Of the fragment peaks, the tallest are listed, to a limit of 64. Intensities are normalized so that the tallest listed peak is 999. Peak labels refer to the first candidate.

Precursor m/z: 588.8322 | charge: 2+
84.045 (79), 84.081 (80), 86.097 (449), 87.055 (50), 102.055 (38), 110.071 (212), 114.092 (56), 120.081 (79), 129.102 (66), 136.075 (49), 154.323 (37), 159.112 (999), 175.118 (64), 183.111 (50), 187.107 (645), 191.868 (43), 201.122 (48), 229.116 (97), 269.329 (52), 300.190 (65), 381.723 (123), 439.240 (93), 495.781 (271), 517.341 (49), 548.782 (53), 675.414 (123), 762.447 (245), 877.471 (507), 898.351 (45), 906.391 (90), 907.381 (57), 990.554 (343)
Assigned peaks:
| m/z | ion |
|---|---|
| 175.118 | y1 +R |
| 517.341 | y4 +LKT |
| 675.414 | y6 +SA |
| 762.447 | y7 +S |
| 381.723 | y7²⁺ |
| 877.471 | y8 +D |
| 439.240 | y8²⁺ |
| 990.554 | y9 +L |
| 495.781 | y9²⁺ |
| 187.107 | b2 +SV |
| 300.190 | b3 +L |
| 159.112 | a2 |
| 201.122 | int LD-CO |
| 229.116 | int LD |
| 84.081 | imm K-NH3 |
| 86.097 | imm L/I |
Proposed sequence: SVLDSSALKTR (prob. 0.99)
PTMs: none
Monoisotopic mass: 1175.6510 Da
Bond coverage: 6 of 10
Organism: Homo sapiens
Precursor neutral mass: 1175.650 Da
Order not shown by the fragments: S1-V2, S6-A7, L8-T10

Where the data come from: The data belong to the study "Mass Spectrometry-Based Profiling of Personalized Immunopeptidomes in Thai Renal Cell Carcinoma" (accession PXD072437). The sample was obtained from Homo sapiens. Experimental condition: material: kidney tumour tissue; clinical group: renal cell carcinoma; extract: HLA class I immunopeptides (W6/32 immunoprecipitation); fraction: 1. Digestion: none; peptides measured without protease treatment. Note that the instrument was Q Exactive HF.